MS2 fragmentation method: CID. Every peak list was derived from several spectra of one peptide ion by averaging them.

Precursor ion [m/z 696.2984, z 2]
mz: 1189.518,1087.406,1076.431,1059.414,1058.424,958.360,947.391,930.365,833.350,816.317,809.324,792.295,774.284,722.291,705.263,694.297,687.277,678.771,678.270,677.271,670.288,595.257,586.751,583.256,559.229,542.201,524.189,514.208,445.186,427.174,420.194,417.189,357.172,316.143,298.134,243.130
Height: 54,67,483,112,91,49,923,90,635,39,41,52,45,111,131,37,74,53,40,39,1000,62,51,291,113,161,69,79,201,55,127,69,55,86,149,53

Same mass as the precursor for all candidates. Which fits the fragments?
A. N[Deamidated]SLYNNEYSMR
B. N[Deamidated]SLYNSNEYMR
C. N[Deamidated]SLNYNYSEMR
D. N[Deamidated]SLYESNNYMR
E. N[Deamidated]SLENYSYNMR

N[Deamidated]SLENYSYNMR, listed as E.

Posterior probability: 0.99
Annotated peaks:
y5 670.288
y7 947.391
y6 833.350
y8 1076.431
y4 583.256
b4 445.186
b5-NH3 542.201
b3-H2O 298.134
b6-NH3 705.263
y3 420.194
b5 559.229
y8-NH3 1059.414
b6 722.291
y8-H2O 1058.424
y7-NH3 930.365
b3 316.143
parent-H2O++ 687.277
a4 417.189
y9++ 595.257
b4-H2O 427.174
int(LEN) 357.172
y9 1189.518
int(LE) 243.130
b7-NH3 792.295
y9-NH3++ 586.751
b7 809.324
y6-NH3 816.317
a6 694.297